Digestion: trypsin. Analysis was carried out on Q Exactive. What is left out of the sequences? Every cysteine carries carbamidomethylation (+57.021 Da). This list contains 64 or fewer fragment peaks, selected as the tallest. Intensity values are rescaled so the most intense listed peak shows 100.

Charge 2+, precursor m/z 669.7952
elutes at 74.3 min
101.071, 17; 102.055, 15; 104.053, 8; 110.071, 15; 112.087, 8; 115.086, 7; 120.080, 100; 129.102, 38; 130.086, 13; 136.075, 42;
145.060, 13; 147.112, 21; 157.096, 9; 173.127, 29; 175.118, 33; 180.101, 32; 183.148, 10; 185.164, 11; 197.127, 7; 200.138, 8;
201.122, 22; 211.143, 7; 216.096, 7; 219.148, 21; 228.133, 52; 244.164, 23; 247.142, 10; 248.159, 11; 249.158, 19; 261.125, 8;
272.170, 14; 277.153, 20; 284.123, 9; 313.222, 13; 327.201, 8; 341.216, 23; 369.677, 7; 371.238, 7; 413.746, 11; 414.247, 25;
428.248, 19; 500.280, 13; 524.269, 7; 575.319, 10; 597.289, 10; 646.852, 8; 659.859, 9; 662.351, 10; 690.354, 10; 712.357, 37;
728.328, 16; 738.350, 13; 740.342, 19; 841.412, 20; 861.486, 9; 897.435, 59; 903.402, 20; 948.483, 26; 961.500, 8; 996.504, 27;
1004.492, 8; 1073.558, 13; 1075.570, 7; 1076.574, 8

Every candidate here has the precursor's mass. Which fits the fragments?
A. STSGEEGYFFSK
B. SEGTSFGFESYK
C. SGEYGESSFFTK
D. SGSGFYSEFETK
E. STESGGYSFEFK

Option D: SGSGFYSEFETK.

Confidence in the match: 99%
Labelled peaks:
- 147.112: y1
- 248.159: y2
- 524.269: y4
- 740.342: y6
- 903.402: y7
- 145.060: b2
- 129.102: y1-H2O
- 130.086: y1-NH3
- 102.055: Imm-E
- 120.080: Imm-F
- 136.075: Imm-Y
Likely also present: GGLLVGQPDEVPR/2 at m/z 668.87, with y1 175.118, b3 228.133, y2 272.170, b4 341.216, y3 371.238, y4 500.280, y6 712.357, y8 897.435, y9 996.504